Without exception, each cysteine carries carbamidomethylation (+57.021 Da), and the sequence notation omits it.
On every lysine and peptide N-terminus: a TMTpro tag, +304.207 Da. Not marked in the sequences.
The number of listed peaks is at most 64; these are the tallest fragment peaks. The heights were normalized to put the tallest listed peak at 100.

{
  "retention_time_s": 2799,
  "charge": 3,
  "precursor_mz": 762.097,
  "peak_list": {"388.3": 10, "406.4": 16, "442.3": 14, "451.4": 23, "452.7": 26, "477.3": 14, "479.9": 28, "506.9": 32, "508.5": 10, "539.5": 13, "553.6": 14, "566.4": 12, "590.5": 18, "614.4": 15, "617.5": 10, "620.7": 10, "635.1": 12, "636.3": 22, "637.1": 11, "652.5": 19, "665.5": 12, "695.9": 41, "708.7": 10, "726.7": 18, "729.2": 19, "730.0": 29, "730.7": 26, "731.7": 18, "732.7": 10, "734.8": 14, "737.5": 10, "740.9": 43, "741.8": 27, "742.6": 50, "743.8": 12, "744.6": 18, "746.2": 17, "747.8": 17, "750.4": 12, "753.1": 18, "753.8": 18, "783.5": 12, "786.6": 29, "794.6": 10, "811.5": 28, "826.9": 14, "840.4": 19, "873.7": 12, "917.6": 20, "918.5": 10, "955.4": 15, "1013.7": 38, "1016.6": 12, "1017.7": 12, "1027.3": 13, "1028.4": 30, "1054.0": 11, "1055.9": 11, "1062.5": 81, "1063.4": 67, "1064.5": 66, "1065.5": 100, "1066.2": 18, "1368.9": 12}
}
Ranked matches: {"AYLMTEGSDEKK": 0.90}
Formula: C82[13C]21H169N17[15N]6O31S
Bonds covered: 6 of 11
Source protein: Mitofusin-1 (MFN1, Q8IWA4)
Species: Homo sapiens
Neutral mass: 2283.269 Da
Order taken from the database: T5-E6, G7-K11
Explained peaks: {"y1": 451.4, "y10++": 873.7, "y11++": 955.4, "b2": 539.5, "b3": 652.5, "b4": 783.5, "b6": 1013.7, "b11++": 917.6, "y8-H2O++": 742.6, "y3++ or b6++": 506.9}

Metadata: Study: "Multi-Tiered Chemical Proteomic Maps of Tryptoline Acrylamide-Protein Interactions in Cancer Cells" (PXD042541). The sample derives from Homo sapiens. Recorded for this sample: strain: Ramos; material: cells. The protein sample was treated with trypsin for digestion. Fragmented by CID. Fragments were measured at unit resolution, so match them within 0.5 m/z.